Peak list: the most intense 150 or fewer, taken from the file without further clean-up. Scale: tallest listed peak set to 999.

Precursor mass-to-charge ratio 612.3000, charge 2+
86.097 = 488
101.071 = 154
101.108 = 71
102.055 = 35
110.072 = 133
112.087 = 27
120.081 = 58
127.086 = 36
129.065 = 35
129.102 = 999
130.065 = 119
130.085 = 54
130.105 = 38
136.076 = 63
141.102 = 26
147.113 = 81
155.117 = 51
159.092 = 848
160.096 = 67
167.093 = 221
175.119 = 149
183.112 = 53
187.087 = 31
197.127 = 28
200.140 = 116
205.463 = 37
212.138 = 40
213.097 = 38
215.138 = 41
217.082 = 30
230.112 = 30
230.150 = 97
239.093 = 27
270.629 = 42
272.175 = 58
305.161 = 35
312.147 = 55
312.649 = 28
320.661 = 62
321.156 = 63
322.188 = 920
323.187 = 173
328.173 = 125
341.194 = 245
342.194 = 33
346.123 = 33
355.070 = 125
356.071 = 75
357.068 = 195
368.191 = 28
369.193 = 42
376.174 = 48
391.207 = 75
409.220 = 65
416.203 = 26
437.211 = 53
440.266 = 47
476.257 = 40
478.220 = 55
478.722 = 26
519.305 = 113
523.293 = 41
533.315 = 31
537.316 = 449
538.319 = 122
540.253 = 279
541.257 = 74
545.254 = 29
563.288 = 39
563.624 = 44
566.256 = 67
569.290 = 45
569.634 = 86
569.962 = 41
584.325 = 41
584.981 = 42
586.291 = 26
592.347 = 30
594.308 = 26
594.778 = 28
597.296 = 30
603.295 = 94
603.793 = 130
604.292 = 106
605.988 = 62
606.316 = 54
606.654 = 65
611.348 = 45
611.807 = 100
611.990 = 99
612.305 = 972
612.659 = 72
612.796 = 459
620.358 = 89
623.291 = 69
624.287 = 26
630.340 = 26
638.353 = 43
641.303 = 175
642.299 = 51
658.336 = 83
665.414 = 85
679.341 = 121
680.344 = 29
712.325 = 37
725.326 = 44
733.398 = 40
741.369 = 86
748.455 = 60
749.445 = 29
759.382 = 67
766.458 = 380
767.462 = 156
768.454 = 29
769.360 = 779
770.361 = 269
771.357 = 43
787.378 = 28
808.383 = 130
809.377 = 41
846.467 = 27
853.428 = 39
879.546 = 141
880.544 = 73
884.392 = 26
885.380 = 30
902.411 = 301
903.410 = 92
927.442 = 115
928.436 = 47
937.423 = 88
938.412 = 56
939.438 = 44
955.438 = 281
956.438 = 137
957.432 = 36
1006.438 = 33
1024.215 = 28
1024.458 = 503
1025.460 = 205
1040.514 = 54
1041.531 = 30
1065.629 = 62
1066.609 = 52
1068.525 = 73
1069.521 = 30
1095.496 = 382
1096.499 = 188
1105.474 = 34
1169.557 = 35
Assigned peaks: 175.119: y(1) +R; 322.188: y(2) +F; 437.211: y(3) +D; 566.256: y(4) +E; 679.341: y(5) +I; 808.383: y(6) +E; 937.423: y(7) +E; 1024.458: y(8) +S; 1095.496: y(9) +A; 200.140: b(2) +KA; 545.254: b(5) +SEE; 658.336: b(6) +I; 787.378: b(7) +E; 902.411: b(8) +D; 305.161: y(2)-NH3; 183.112: b(2)-NH3; 884.392: b(8)-H2O; 885.380: b(8)-NH3; 101.108: a(1); 603.295: precursor-H2O++; 346.123: internal SEE; 86.097: L/I immonium; 102.055: E immonium; 112.087: R-NH3 immonium; 120.081: F immonium; 603.793: precursor-H2O++ M+1; 604.292: precursor-H2O++ M+2; 680.344: y(5) M+1; 903.410: b(8) M+1; 1025.460: y(8) M+1; 1096.499: y(9) M+1
Interpretation: KASEEIEDFR
ID confidence: 99%
Mods: none
Molecular formula: C52H82N14O20
Monoisotopic mass: 1222.5830 Da
Intensity explained: 27%
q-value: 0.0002
Protein: Intraflagellar transport protein 43 homolog (IFT43, Q96FT9)
Position in protein: 76-85
Residues the ladder does not order: none

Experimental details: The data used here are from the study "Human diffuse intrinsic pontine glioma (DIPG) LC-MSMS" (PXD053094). Sample organism: Homo sapiens. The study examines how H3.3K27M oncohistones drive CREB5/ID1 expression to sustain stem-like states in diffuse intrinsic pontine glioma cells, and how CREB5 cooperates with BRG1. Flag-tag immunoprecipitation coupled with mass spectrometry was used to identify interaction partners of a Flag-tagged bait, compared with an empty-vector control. Conditions of this sample: material: anti-Flag immunoprecipitate from whole-cell lysate; extract: Flag affinity pull-down, SDS-PAGE gel bands. The enzyme used for digestion was trypsin. The instrument was Q Exactive HF, and the fragmentation method was HCD.